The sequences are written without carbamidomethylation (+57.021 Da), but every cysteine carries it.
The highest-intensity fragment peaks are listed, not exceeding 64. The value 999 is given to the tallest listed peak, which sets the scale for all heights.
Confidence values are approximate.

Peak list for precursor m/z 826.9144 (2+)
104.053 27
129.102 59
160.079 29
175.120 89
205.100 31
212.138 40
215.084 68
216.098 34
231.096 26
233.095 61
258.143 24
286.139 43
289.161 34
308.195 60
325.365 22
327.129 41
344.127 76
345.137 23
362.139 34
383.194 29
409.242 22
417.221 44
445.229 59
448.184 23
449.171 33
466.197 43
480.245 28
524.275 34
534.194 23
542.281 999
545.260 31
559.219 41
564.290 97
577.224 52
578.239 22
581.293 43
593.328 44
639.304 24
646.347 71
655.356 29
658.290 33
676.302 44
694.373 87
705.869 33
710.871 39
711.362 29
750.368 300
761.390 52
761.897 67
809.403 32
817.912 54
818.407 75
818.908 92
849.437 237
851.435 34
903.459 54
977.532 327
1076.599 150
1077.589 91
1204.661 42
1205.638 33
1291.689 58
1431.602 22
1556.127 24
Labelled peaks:
- 175.120: y1
- 289.161: y2
- 417.221: y3
- 564.290: y4
- 750.368: y5
- 849.437: y6
- 977.532: y7
- 1076.599: y8
- 1204.661: y9
- 1291.689: y10
- 646.347: y10²⁺
- 710.871: y11²⁺
- 761.390: y12²⁺
- 233.095: b2
- 362.139: b3
- 449.171: b4
- 577.224: b5
- 676.302: b6
- 903.459: b8
- 215.084: b2-H2O
- 344.127: b3-H2O
- 559.219: b5-H2O
- 658.290: b6-H2O
- 205.100: a2
- 817.912: precursor-H2O²⁺
- 818.407: precursor-NH3²⁺
- 216.098: SQ internal
- 231.096: TE internal
- 104.053: Imm-M
- 761.897: y12²⁺ M+1
- 818.908: precursor-NH3²⁺ M+1
Best candidate: MTESQVKVWFQNR (99%)
Modifications: none
Formula: C73H113N21O21S
Calculated mass: 1651.8141 Da
Matched intensity: 53%
Residues the ladder does not order: none

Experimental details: Experimental condition: run type: standard. Acquired with HCD fragmentation. The peptides are synthetic standards.